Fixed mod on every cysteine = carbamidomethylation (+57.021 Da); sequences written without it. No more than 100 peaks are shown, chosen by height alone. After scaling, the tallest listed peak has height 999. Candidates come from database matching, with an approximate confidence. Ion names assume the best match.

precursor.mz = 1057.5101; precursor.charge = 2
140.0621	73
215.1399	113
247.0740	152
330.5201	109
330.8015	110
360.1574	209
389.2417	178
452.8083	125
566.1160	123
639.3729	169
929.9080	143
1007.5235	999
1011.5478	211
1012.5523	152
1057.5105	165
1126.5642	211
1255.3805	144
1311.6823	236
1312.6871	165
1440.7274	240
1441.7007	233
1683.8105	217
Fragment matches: 247.07 b2, 360.16 b3, 389.24 y3, 639.37 y5, 1011.55 y9, 1012.55 y9 13C, 1311.68 y12, 1312.69 y12 13C, 1440.73 y13, 1683.81 y15
Call: MDIANEESVNSAVDHILEK
Confidence: good
Molecular formula: C88H144N24O34S
Error: +2.8 ppm
Intensity explained: 43%
Backbone bonds with an ion: 8 of 18
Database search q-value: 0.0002
Protein: 3-oxoacyl-[acyl-carrier-protein] reductase (B9G79_09045, A0A1Z3N8A1)
Order taken from the database: M1-D2, N5-E6, S8-N10, S11-D14, H15-I16, L17-K19

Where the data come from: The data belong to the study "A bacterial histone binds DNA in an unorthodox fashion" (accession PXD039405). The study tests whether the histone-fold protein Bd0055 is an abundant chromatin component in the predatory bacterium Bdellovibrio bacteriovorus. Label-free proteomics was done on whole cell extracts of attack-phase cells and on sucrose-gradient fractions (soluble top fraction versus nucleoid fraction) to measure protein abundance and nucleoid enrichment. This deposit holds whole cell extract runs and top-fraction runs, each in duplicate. Recorded for this sample: organism: Bdellovibrio bacteriovorus; material: cells; extract: whole cell extract; method: Q Exactive, HCD, 120 min gradient. The protease here was trypsin. Fragmentation mode: HCD.